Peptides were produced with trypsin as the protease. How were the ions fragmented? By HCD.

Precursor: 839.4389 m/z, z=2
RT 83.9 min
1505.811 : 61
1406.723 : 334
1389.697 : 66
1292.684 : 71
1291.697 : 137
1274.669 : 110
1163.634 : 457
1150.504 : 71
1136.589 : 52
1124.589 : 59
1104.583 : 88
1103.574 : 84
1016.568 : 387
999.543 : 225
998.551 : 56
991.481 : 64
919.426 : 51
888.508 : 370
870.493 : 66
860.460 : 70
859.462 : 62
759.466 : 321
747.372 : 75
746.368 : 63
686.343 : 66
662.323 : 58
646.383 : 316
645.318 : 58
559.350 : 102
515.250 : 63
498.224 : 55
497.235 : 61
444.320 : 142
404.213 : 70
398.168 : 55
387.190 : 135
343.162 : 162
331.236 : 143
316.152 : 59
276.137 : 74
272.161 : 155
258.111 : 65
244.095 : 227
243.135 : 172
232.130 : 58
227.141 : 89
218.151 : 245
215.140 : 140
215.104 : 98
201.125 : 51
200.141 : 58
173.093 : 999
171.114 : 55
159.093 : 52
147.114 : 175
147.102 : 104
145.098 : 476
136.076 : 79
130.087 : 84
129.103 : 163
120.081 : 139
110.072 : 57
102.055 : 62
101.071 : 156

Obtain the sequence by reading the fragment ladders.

With m/z 839.4389 and charge 2+, the precursor has a neutral mass of 1676.863 Da.

The y ladder begins at 19.018 (water plus a proton) and is read from the C-terminus:
y1 147.114: +128.096 = K
y2 218.151: +71.037 = A
y3 331.236: +113.085 = L/I
y4 444.320: +113.084 = L/I
y5 559.350: +115.030 = D
y6 646.383: +87.033 = S
y7 759.466: +113.083 = L/I
y8 888.508: +129.042 = E
y9 1016.568: +128.060 = Q
y10 1163.634: +147.066 = F
y11 1291.697: +128.063 = Q
y12 1406.723: +115.026 = D
y13 1505.811: +99.088 = V
Remainder from the last y ion to MH+: 172.06 = maybe D + G; order not shown

b fragments, read from the N-terminus, starting with one proton (1.007):
b2 173.093: +172.086 = maybe A + T; order not shown
b3 272.161: +99.068 = V
b4 387.190: +115.029 = D
b5 515.250: +128.060 = Q
b6 662.323: +147.073 = F
b8 919.426: +257.103 = maybe A + W, or E + Q; order not shown

These steps get as far as <172.086>VDQFQELSDLLAK, leaving the gaps open. L is written for L/I.

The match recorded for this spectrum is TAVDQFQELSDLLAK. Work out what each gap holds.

TA weighs 172.085, for the gap of 172.086.
Whole peptide: calculated 1676.862 Da, measured 1676.863.

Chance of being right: 99%
Marked peaks: 147.114 [y(1)], 218.151 [y(2)], 331.236 [y(3)], 444.320 [y(4)], 559.350 [y(5)], 646.383 [y(6)], 759.466 [y(7)], 888.508 [y(8)], 1016.568 [y(9)], 1163.634 [y(10)], 1291.697 [y(11)], 1406.723 [y(12)], 1505.811 [y(13)], 173.093 [b(2)], 272.161 [b(3)], 387.190 [b(4)], 515.250 [b(5)], 662.323 [b(6)], 919.426 [b(8)], 129.103 [y(1)-H2O], 130.087 [y(1)-NH3], 200.141 [y(2)-H2O], 201.125 [y(2)-NH3], 870.493 [y(8)-H2O], 998.551 [y(9)-H2O], 999.543 [y(9)-NH3], 1274.669 [y(11)-NH3], 1389.697 [y(12)-NH3], 497.235 [b(5)-H2O], 498.224 [b(5)-NH3], 145.098 [a(2)], 171.114 [int. AV], 215.104 [int. VD], 215.140 [int. EL-CO], 243.135 [int. EL], 244.095 [int. DQ], 258.111 [int. QE], 276.137 [int. QF], 316.152 [int. LSD], 343.162 [int. VDQ], 101.071 [imm(Q)], 102.055 [imm(E)], 120.081 [imm(F)]